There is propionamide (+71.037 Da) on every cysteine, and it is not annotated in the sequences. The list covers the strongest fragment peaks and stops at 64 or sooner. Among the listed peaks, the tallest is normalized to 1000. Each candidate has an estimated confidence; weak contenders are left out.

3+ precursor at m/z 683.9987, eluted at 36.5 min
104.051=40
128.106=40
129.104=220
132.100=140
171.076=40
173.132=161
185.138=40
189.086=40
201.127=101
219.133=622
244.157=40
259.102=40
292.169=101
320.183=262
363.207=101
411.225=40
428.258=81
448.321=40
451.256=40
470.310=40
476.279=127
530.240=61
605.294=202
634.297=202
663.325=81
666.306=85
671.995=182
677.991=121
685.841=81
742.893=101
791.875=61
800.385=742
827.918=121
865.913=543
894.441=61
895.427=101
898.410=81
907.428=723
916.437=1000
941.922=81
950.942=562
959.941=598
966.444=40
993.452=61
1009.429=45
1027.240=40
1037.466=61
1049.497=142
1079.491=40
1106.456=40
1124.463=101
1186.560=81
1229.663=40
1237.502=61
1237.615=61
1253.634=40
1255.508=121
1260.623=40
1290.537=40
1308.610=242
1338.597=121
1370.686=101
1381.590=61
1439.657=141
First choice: YKAISEELDHALNDMTSL
Estimated probability: 50%
Not ruled out: YKAISEELDHALNDMTSI - 50%
The sequence fits with Ile and with Leu.
Fragment ions (best match): 132.100 (y1 +L); 219.133 (y2 +S); 320.183 (y3 +T); 292.169 (b2 +YK); 363.207 (b3 +A); 476.279 (b4 +I); 1049.497 (b9); 1186.560 (b10 +H); 1370.686 (b12 +AL); 685.841 (b12^2+); 800.385 (b14^2+ +ND); 865.913 (b15^2+ +M); 916.437 (b16^2+ +T); 959.941 (b17^2+ +S); 201.127 (y2-H2O); 791.875 (b14-NH3^2+); 907.428 (b16-H2O^2+); 950.942 (b17-H2O^2+); 677.991 (precursor-H2O^3+); 171.076 (int TS-H2O); 189.086 (int TS); 104.051 (immonium M)

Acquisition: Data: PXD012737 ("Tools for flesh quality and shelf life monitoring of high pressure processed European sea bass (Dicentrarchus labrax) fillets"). The sample analysed here came from Dicentrarchus labrax. Myofibrillar (Tris/DTT/SDS) or sarcoplasmic (Tris) muscle extracts, acrylamide alkylation, short-GeLC in-gel trypsin digestion, C18 cleanup; nanoLC ChromXP C18 45 min gradient, TripleTOF 5600, IDA library of pooled mixture then SWATH per pool. Sample details: run type: pooled QC. Proteolytic enzyme: trypsin. These spectra were measured on TripleTOF 5600.